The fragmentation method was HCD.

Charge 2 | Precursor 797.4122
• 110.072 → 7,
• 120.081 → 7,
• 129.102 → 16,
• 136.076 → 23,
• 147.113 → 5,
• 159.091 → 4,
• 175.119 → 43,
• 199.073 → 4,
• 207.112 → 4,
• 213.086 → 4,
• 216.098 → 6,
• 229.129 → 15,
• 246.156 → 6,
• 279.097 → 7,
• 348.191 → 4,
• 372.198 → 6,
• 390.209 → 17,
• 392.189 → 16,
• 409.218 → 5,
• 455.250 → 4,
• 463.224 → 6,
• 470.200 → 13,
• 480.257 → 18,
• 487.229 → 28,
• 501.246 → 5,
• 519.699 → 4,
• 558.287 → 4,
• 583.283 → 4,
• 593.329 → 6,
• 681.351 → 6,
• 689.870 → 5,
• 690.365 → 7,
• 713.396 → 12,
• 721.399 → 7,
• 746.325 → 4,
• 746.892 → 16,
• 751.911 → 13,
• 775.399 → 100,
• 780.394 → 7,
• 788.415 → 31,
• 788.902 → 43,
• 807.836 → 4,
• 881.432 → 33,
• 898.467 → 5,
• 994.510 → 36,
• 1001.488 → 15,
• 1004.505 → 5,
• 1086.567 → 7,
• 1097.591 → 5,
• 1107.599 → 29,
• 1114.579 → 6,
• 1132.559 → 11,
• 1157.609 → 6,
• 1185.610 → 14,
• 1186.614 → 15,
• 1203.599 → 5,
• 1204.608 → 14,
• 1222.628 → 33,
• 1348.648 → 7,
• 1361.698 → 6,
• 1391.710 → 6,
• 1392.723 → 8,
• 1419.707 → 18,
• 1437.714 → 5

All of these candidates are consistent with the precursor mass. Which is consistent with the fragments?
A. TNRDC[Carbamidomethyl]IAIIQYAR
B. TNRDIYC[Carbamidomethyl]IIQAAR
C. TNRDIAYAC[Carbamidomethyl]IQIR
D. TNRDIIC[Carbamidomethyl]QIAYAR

Option D. Matched b and y ion counts: 13 for A, 12 for B, 10 for C and 21 for D.

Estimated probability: 99%
Fragment ions:
136.076  Y immonium
175.119  y1
199.073  b2-NH3
216.098  b2
229.129  y2-NH3
246.156  y2
348.191  b6-H2O++
372.198  b3
392.189  y3-NH3
409.218  y3
463.224  y4-NH3
470.200  b4-NH3
480.257  y4
487.229  b4
501.246  b8++
583.283  b5-NH3
681.351  y11-NH3++
689.870  y11++
713.396  b6
721.399  y6
746.892  y12++
788.415  parent-H2O++
788.902  parent-NH3++
881.432  y7
994.510  y8
1001.488  b8
1086.567  a9
1107.599  y9
1114.579  b9
1157.609  a10
1185.610  b10
1186.614  b10 isotope
1204.608  y10-H2O
1222.628  y10
1348.648  b11
1361.698  y11-NH3
1391.710  a12
1392.723  a12 isotope
1419.707  b12